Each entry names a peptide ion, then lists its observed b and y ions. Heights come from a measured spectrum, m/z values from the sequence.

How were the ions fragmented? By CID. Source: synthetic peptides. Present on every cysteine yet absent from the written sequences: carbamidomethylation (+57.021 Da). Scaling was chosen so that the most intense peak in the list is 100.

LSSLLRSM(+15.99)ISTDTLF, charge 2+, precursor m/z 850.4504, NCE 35
279.170 = 3 [y2]
288.155 = 1 [b3]
380.218 = 1 [y3]
401.239 = 2 [b4]
495.245 = 2 [y4]
509.292 = 1 [b9²⁺]
514.324 = 2 [b5]
593.792 = 5 [y10²⁺]
596.293 = 4 [y5]
603.332 = 1 [b11²⁺]
660.845 = 10 [b12²⁺]
670.425 = 15 [b6]
683.325 = 17 [y6]
711.369 = 65 [b13²⁺]
750.392 = 64 [y13²⁺]
757.457 = 7 [b7]
767.911 = 100 [b14²⁺]
796.409 = 14 [y7]
904.492 = 12 [b8]
943.444 = 3 [y8]
1017.576 = 52 [b9]
1030.476 = 10 [y9]
1104.608 = 8 [b10]
1186.577 = 6 [y10]
1205.656 = 14 [b11]
1299.661 = 1 [y11]
1320.683 = 13 [b12]
1421.730 = 8 [b13]

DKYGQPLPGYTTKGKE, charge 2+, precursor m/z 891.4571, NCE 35
276.155 = 1 [y2]
333.177 = 8 [y3]
407.193 = 6 [b3]
442.230 = 1 [y8²⁺]
450.235 = 1 [b8²⁺]
461.272 = 5 [y4]
464.214 = 3 [b4]
490.756 = 2 [y9²⁺]
547.298 = 2 [y10²⁺]
560.277 = 2 [b10²⁺]
562.320 = 6 [y5]
592.273 = 17 [b5]
595.824 = 3 [y11²⁺]
659.854 = 2 [y12²⁺]
661.325 = 1 [b12²⁺]
663.367 = 10 [y6]
688.364 = 4 [y13²⁺]
689.325 = 4 [b6]
725.372 = 2 [b13²⁺]
753.883 = 6 [b14²⁺]
769.896 = 29 [y14²⁺]
802.409 = 54 [b7]
817.930 = 100 [b15²⁺]
826.430 = 12 [y7]
833.944 = 85 [y15²⁺]
899.462 = 1 [b8]

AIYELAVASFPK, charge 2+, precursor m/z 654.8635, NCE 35
185.128 = 1 [b2]
244.166 = 61 [y2]
348.192 = 5 [b3]
360.208 = 1 [y7²⁺]
391.234 = 100 [y3]
416.750 = 1 [y8²⁺]
477.234 = 13 [b4]
478.266 = 66 [y4]
481.271 = 1 [y9²⁺]
549.303 = 59 [y5]
562.803 = 48 [y10²⁺]
590.318 = 25 [b5]
619.345 = 4 [y11²⁺]
648.372 = 25 [y6]
661.356 = 9 [b6]
719.409 = 41 [y7]
760.424 = 43 [b7]
831.461 = 52 [b8]
832.493 = 38 [y8]
918.493 = 78 [b9]
961.535 = 10 [y9]
1065.562 = 13 [b10]
1124.599 = 21 [y10]
1162.614 = 4 [b11]

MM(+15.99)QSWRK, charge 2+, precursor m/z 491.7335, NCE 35
147.113 = 5 [y1]
279.083 = 23 [b2]
303.214 = 15 [y2]
352.696 = 15 [y5²⁺]
407.142 = 26 [b3]
418.681 = 36 [b6²⁺]
426.213 = 29 [y6²⁺]
494.174 = 1 [b4]
576.325 = 69 [y4]
680.253 = 1 [b5]
704.384 = 100 [y5]
836.354 = 30 [b6]
851.419 = 6 [y6]

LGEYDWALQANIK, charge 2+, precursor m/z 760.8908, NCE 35
260.197 = 7 [y2]
300.155 = 14 [b3]
343.713 = 1 [y6²⁺]
374.240 = 29 [y3]
379.232 = 1 [y7²⁺]
445.277 = 72 [y4]
463.219 = 13 [b4]
472.272 = 2 [y8²⁺]
529.785 = 1 [y9²⁺]
573.336 = 85 [y5]
578.246 = 43 [b5]
611.317 = 19 [y10²⁺]
675.838 = 8 [y11²⁺]
686.420 = 95 [y6]
704.349 = 8 [y12²⁺]
757.457 = 1 [y7]
764.325 = 5 [b6]
835.362 = 43 [b7]
943.536 = 100 [y8]
948.446 = 44 [b8]
1058.563 = 75 [y9]
1076.505 = 37 [b9]
1147.542 = 23 [b10]
1221.626 = 34 [y10]
1261.585 = 10 [b11]
1350.669 = 2 [y11]
1374.669 = 20 [b12]
1407.690 = 3 [y12]

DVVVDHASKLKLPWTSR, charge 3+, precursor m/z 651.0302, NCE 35
215.103 = 11 [b2]
262.151 = 2 [y2]
314.171 = 83 [b3]
323.669 = 6 [y5²⁺]
333.166 = 4 [b6²⁺]
363.199 = 6 [y3]
380.211 = 4 [y6²⁺]
413.239 = 6 [b4]
444.259 = 9 [y7²⁺]
476.248 = 4 [b9²⁺]
500.801 = 12 [y8²⁺]
528.266 = 20 [b5]
532.790 = 7 [b10²⁺]
549.278 = 11 [y4]
596.838 = 41 [b11²⁺]
608.364 = 23 [y10²⁺]
643.883 = 9 [y11²⁺]
646.331 = 31 [y5]
653.380 = 1 [b12²⁺]
665.325 = 14 [b6]
712.412 = 67 [y12²⁺]
736.362 = 10 [b7]
759.415 = 62 [y6]
769.926 = 82 [y13²⁺]
819.460 = 49 [y14²⁺]
823.394 = 12 [b8]
845.470 = 6 [b15²⁺]
868.994 = 100 [y15²⁺]
887.510 = 16 [y7]
888.986 = 15 [b16²⁺]
918.528 = 2 [y16²⁺]
951.489 = 9 [b9]
1000.594 = 6 [y8]
1064.573 = 7 [b10]
1128.689 = 1 [y9]
1192.668 = 1 [b11]
1215.721 = 1 [y10]
1286.758 = 1 [y11]
1305.753 = 2 [b12]
1423.817 = 1 [y12]
1637.912 = 1 [y14]

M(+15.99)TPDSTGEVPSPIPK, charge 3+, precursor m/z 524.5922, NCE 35
179.128 = 1 [y3²⁺]
244.166 = 3 [y2]
249.090 = 2 [b2]
271.171 = 1 [y5²⁺]
319.697 = 27 [y6²⁺]
346.143 = 1 [b3]
357.250 = 1 [y3]
369.231 = 5 [y7²⁺]
433.753 = 1 [y8²⁺]
454.302 = 2 [y4]
461.170 = 3 [b4]
462.263 = 2 [y9²⁺]
512.787 = 100 [y10²⁺]
541.334 = 2 [y5]
548.202 = 1 [b5]
638.387 = 47 [y6]
649.250 = 1 [b6]
706.271 = 2 [b7]
737.456 = 1 [y7]
835.314 = 2 [b8]
866.498 = 1 [y8]
934.382 = 1 [b9]
1024.567 = 1 [y10]

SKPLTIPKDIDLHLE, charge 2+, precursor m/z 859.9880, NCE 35
261.145 = 1 [y2]
313.187 = 1 [b3]
369.231 = 1 [b7²⁺]
398.203 = 6 [y3]
426.271 = 2 [b4]
433.279 = 1 [b8²⁺]
511.287 = 19 [y4]
527.319 = 2 [b5]
540.290 = 1 [y9²⁺]
547.334 = 1 [b10²⁺]
626.314 = 3 [y5]
640.403 = 18 [b6]
647.356 = 2 [y11²⁺]
661.390 = 1 [b12²⁺]
729.919 = 17 [b13²⁺]
737.456 = 2 [b7]
739.398 = 7 [y6]
752.424 = 100 [y13²⁺]
786.461 = 57 [b14²⁺]
816.472 = 4 [y14²⁺]
854.425 = 1 [y7]
865.551 = 1 [b8]
980.578 = 5 [b9]
982.520 = 2 [y8]
1079.573 = 61 [y9]
1093.662 = 3 [b10]
1192.657 = 7 [y10]
1208.688 = 30 [b11]
1293.705 = 7 [y11]
1321.773 = 8 [b12]
1406.789 = 1 [y12]
1458.832 = 2 [b13]
1503.842 = 5 [y13]